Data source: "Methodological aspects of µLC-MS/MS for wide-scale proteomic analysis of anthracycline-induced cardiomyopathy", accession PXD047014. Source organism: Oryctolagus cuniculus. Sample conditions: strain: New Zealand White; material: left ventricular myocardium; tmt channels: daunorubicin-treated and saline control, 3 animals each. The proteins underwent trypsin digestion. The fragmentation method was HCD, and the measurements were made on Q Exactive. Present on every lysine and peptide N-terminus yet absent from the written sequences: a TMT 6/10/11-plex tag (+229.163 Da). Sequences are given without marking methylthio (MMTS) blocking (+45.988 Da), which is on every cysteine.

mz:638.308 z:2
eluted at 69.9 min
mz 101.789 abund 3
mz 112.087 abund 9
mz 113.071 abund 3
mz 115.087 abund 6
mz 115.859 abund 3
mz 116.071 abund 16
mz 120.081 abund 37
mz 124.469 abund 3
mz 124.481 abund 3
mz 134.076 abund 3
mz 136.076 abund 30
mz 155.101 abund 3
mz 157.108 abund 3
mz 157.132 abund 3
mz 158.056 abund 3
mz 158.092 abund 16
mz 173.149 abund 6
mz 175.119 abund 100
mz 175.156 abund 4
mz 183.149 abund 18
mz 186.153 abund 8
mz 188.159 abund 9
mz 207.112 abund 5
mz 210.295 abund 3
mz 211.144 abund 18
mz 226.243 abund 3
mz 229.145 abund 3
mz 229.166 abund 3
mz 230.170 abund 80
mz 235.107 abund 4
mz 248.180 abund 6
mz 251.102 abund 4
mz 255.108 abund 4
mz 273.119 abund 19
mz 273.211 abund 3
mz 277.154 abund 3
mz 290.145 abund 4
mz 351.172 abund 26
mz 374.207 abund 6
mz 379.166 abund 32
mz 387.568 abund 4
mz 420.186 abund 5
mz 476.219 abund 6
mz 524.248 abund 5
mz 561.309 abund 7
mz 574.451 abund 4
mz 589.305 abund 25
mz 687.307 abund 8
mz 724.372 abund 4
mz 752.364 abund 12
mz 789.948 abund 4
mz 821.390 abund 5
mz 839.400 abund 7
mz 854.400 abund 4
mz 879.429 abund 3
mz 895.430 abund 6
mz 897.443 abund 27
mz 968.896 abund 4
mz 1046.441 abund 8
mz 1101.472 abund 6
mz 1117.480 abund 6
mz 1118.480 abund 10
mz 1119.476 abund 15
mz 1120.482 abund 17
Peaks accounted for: 175.119: y1 +R, 290.145: y2 +D, 524.248: y4 +SF, 687.307: y5 +Y, 897.443: y7 +PL, 379.166: b1 +C, 476.219: b2 +P, 589.305: b3 +L, 752.364: b4 +Y, 839.400: b5 +S, 157.108: y1-H2O, 158.092: y1-NH3, 273.119: y2-NH3, 420.186: y3-NH3, 879.429: y7-H2O, 821.390: b5-H2O, 351.172: a1, 561.309: a3, 724.372: a4, 183.149: int. PL-CO, 207.112: int. SF-CO, 211.144: int. PL, 235.107: int. SF, 251.102: int. YS, 277.154: int. LY, 374.207: int. PLY, 112.087: Imm-R-NH3, 120.081: Imm-F, 136.076: Imm-Y, 230.170: cleaved tag
Candidates, best first: {"CPLYSFDR": "firm, 99%"}
Modified residues: only the fixed ones; Explained intensity: 74%; Measured neutral mass: 1274.601 Da